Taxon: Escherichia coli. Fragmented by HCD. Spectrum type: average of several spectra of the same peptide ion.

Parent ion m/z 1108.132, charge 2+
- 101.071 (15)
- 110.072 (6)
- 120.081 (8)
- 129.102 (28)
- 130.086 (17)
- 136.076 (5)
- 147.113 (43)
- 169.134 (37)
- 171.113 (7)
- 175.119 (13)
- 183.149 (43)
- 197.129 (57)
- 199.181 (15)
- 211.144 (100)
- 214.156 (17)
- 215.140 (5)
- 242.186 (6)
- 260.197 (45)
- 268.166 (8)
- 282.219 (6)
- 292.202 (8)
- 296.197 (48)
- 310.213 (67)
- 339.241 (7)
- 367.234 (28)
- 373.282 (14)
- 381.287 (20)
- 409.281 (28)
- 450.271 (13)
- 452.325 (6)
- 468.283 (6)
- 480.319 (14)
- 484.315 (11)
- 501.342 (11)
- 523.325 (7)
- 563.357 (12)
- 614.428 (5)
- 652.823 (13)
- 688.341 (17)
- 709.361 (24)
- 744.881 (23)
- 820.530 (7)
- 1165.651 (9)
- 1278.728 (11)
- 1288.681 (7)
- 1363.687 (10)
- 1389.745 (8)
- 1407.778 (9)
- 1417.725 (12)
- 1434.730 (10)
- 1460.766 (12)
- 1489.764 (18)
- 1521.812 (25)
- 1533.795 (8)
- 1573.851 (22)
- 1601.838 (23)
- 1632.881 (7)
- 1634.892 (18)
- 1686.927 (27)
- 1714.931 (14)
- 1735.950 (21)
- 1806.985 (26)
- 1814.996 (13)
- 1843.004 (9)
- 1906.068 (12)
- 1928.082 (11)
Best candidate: LPVVATLNELSEEALIQILK plus a sodium ion in place of a proton (+21.982 Da), site not determined - 99%
From protein: ATP-dependent Clp protease ATP-binding subunit ClpX (clpX, P0A6H1)
Protein's organism: Escherichia coli
Identified fragments: 101.071 [imm(Q)] | 129.102 [y1-H2O] | 130.086 [y1-NH3] | 147.113 [y1] | 169.134 [internal PV-CO] | 171.113 [internal VA] | 183.149 [a2] | 197.129 [internal PV] | 211.144 [b2] | 215.140 [internal TL] | 242.186 [y2-H2O] | 260.197 [y2] | 282.219 [a3] | 292.202 [b3-H2O] | 296.197 [internal PVV] | 310.213 [b3] | 367.234 [internal PVVA] | 373.282 [y3] | 381.287 [a4] | 409.281 [b4] | 452.325 [a5] | 468.283 [internal PVVAT] | 480.319 [b5] | 484.315 [y4-NH3] | 501.342 [y4] | 563.357 [b6-H2O] | 614.428 [y5] | 1165.651 [y10] | 1278.728 [y11] | 1288.681 [b12] | 1389.745 [y12-H2O] | 1407.778 [y12] | 1417.725 [b13] | 1521.812 [y13] | 1573.851 [a15] | 1601.838 [b15] | 1634.892 [y14] | 1686.927 [a16] | 1714.931 [b16] | 1735.950 [y15] | 1806.985 [y16] | 1814.996 [a17] | 1843.004 [b17] | 1906.068 [y17]